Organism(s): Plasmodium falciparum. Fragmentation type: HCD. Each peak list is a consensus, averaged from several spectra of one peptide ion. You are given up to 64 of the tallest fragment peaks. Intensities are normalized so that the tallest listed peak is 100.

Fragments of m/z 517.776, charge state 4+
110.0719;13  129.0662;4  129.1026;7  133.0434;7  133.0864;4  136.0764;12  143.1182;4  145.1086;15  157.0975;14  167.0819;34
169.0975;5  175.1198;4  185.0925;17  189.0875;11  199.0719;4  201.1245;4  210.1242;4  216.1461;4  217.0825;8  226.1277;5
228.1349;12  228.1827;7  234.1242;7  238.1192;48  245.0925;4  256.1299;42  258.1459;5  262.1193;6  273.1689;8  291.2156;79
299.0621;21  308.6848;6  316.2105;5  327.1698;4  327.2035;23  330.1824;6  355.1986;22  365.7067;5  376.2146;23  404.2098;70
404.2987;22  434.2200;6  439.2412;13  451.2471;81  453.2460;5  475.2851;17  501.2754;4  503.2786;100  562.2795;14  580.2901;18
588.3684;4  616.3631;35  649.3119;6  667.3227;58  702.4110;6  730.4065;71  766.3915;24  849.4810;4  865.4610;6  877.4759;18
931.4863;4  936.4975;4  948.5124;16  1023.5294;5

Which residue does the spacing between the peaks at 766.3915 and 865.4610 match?
Between the peaks lies a gap of 99.0695, matching valine (V), for which the residue mass is 99.0684.

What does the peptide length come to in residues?
17 residues in total.

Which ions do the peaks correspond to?
291.2156 = y1 | 451.2471 = y2 | 226.1277 = y2^2 | 580.2901 = y3 | 667.3227 = y4 | 766.3915 = y5 | 865.4610 = y6 | 936.4975 = y7 | 1023.5294 = y8 | 216.1461 = b1 | 273.1689 = b2 | 404.2098 = b3 | 503.2786 = b4 | 616.3631 = b5 | 730.4065 = b6 | 877.4759 = b7 | 948.5124 = b8 | 434.2200 = y2-NH3 | 562.2795 = y3-H2O | 649.3119 = y4-H2O | 931.4863 = b8-NH3 | 376.2146 = a3 | 475.2851 = a4 | 588.3684 = a5 | 702.4110 = a6 | 849.4810 = a7 | 157.0975 = int(PS-CO) | 167.0819 = int(PS-H2O) | 169.0975 = int(AP) | 185.0925 = int(PS) | 189.0875 = int(SE-CO) | 199.0719 = int(SE-H2O) | 217.0825 = int(SE) | 228.1349 = int(LN) | 234.1242 = int(NF-CO) | 238.1192 = int(APS-H2O) | 256.1299 = int(APS) | 258.1459 = int(SAV) | 262.1193 = int(NF) | 327.1698 = int(APSA) | 327.2035 = int(VLN) | 355.1986 = int(PSAV) | 133.0434 = immonium C(cam) | 145.1086 = tag ion

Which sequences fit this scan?
[iTRAQ4plex]-AGMVLNFAPSAVVSEC[Carbamidomethyl]K[iTRAQ4plex]
Confidence: very strong

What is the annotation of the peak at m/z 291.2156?
m/z 291.2156: y1, the last residue (K), charge 1+.